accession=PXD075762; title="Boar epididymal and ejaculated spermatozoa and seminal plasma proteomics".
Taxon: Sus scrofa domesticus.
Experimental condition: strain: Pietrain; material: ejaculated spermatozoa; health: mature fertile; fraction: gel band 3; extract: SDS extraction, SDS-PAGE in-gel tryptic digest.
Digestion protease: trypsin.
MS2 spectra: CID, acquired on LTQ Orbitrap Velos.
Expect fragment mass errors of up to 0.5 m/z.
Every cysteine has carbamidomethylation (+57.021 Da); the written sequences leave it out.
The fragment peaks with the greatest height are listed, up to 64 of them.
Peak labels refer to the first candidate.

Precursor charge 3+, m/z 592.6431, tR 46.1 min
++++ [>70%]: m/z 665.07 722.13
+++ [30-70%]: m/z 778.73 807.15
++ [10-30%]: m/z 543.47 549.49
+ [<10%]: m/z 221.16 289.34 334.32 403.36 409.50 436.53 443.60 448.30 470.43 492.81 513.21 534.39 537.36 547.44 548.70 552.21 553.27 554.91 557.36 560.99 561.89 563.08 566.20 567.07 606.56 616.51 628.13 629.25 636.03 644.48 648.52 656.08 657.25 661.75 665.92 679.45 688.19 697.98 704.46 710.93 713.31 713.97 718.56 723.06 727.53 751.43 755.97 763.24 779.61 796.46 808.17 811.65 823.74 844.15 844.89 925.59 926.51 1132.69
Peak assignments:
- y6+, 718.56
- y10+, 1132.69
- y10++, 567.07
- y12++, 665.07
- y13++, 722.13
- y14++, 778.73
- y15++, 807.15
- b2+, 221.16
- b3+, 334.32
- b4+, 448.30
- b11-H2O++, 549.49
Match: YGINPVSLDVGKQEEK (near certain)
Formula: C78H126N20O27
Monoisotopic mass: 1774.9101 Da
Mass error: -1.5 ppm
Explained intensity: 62%
Backbone bonds with an ion: 6 of 15
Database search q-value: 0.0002
Order not fixed by the main ion series: P5-V6, S7-V10, G11-K16